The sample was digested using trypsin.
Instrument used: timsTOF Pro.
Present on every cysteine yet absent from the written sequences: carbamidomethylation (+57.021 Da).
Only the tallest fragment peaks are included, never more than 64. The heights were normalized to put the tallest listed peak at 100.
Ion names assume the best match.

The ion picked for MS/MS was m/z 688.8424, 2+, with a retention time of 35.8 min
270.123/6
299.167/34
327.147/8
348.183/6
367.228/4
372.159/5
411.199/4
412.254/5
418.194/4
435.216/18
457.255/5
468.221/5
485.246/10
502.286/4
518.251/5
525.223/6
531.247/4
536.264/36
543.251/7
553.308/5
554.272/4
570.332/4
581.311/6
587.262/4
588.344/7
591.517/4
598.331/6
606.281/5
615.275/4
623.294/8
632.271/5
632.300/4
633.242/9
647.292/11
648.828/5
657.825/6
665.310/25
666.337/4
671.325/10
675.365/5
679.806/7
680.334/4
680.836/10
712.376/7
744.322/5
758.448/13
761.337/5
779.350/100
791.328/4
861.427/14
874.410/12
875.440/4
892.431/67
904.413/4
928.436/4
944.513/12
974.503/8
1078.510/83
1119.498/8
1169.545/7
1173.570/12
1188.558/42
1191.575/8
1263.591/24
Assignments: y3 +NSK (348.18); y4 +S (435.22); y5 +T (536.26); y6 +E (665.31); y7 +N (779.35); y8 +L (892.43); y9 +W (1078.51); y11 +GQ (1263.59); y11 2+ (632.30); b3 +IGQ (299.17); b4 +W (485.25); b5 +L (598.33); b6 +N (712.38); y4-NH3 (418.19); y5-H2O (518.25); y6-H2O (647.29); y7-H2O (761.34); y8-H2O (874.41); y9-NH3 2+ (531.25); y10-H2O (1188.56); y11-H2O 2+ (623.29); b4-NH3 (468.22); b5-NH3 (581.31); a4 (457.26); prec-NH3 2+ (680.33); int WLNE (543.25)
Likeliest peptide: IGQWLNETSNSK
Estimated confidence: high
Also possible: none close
Modifications: none | Elemental formula: C59H93N17O21 | Theoretical neutral mass: 1375.6732 Da | Mass error: -2.1 ppm | Explained intensity: 69% | Cleavages seen: 8 of 11 | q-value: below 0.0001